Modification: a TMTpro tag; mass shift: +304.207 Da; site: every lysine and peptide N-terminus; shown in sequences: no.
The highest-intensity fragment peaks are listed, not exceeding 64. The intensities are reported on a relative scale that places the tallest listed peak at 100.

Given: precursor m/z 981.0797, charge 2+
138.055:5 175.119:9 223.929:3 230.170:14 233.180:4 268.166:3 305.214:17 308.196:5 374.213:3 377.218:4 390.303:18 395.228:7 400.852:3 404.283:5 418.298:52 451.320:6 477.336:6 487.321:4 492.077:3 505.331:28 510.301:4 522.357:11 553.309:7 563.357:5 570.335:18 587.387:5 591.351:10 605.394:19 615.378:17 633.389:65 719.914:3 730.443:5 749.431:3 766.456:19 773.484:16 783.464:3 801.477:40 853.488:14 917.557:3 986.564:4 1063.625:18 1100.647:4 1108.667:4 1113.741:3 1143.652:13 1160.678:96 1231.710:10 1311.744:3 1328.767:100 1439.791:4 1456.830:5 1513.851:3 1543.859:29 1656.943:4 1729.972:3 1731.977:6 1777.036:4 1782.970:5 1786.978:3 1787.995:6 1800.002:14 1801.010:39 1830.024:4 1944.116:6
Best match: LSQPAPPISPVPVAQR, 99%
PTMs: only the fixed ones | Elemental formula: C83[13C]7H150N22[15N]2O24 | Monoisotopic mass: 1960.1430 Da | Error: +0.9 ppm | Protein: Taperin (Tprn, A2AI08) | Residues: 188-203 | Species: Mus musculus | Observed mass: 1960.145 Da | Stretches of unproven order: P7-I8, P10-V11, P12-V13, A14-Q15
Explained peaks: y1 at 175.119 | y3 at 374.213 | y5 at 570.335 | y7 at 766.456 | y8 at 853.488 | y10 at 1063.625 | y11 at 1160.678 | y12 at 1231.710 | y13 at 1328.767 | y14 at 1456.830 | y15 at 1543.859 | b1 at 418.298 | b2 at 505.331 | b3 at 633.389 | b4 at 730.443 | b5 at 801.477 | b8 at 1108.667 | y5-NH3 at 553.309 | y7-NH3 at 749.431 | y11-NH3 at 1143.652 | y13-NH3 at 1311.744 | y14-NH3 at 1439.791 | y14-H2O^2 at 719.914 | b2-H2O at 487.321 | b3-H2O at 615.378 | b5-H2O at 783.464 | a1 at 390.303 | a2 at 477.336 | a3 at 605.394 | a5 at 773.484 | internal-PVA at 268.166 | internal-PPI at 308.196 | internal-PPIS at 395.228 | internal-PPISPV at 591.351 | tag ion at 305.214

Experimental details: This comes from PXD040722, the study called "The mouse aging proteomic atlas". In terms of species, the sample is from Mus musculus. Recorded for this sample: strain: C57BL/6J; genotype: wild type; mixed in run: ages 6, 15, 24 and 30 months. The peptides come from proteins digested with trypsin. Acquired on Orbitrap Fusion Lumos.